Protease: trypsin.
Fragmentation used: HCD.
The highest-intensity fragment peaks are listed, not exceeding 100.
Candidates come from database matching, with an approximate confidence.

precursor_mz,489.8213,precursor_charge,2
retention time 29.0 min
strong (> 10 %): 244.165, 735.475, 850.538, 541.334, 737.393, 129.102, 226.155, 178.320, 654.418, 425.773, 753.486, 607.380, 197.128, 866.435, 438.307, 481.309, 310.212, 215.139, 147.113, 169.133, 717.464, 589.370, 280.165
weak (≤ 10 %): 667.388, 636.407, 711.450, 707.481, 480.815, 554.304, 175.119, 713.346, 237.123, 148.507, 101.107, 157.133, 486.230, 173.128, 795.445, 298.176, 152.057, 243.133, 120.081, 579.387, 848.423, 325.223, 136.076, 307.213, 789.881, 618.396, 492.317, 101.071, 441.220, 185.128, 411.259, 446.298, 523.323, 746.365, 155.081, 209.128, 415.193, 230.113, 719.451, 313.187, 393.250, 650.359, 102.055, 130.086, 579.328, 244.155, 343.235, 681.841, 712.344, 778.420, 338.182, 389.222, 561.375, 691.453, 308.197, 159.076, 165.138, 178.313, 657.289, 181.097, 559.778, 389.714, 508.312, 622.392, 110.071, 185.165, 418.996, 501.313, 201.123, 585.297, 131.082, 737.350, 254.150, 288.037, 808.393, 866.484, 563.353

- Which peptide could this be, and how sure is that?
  KPVLPTVPK
Certainty: 0.99

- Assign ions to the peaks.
  101.107 a1 | 129.102 y1-H2O | 130.086 y1-NH3 | 147.113 y1 | 169.133 int PV-CO | 173.128 int TV-CO | 197.128 int PV | 201.123 int TV | 209.128 b2-NH3 | 226.155 b2 | 244.165 y2 | 280.165 int PTV-H2O | 298.176 int PTV | 307.213 b3-H2O | 308.197 b3-NH3 | 310.212 int PVL | 325.223 b3 | 343.235 y3 | 411.259 int VLPT | 425.773 y8++ | 438.307 b4 | 480.815 parent-H2O++ | 481.309 parent-NH3++ | 508.312 int PVLPT | 523.323 y5-H2O | 541.334 y5 | 607.380 int PVLPTV | 618.396 b6-H2O | 636.407 b6 | 654.418 y6 | 707.481 a7 | 717.464 b7-H2O | 735.475 b7 | 753.486 y7 | 850.538 y8

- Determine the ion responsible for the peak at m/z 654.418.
  m/z 654.418 represents y6, namely the last 6 residues (LPTVPK), charge 1+.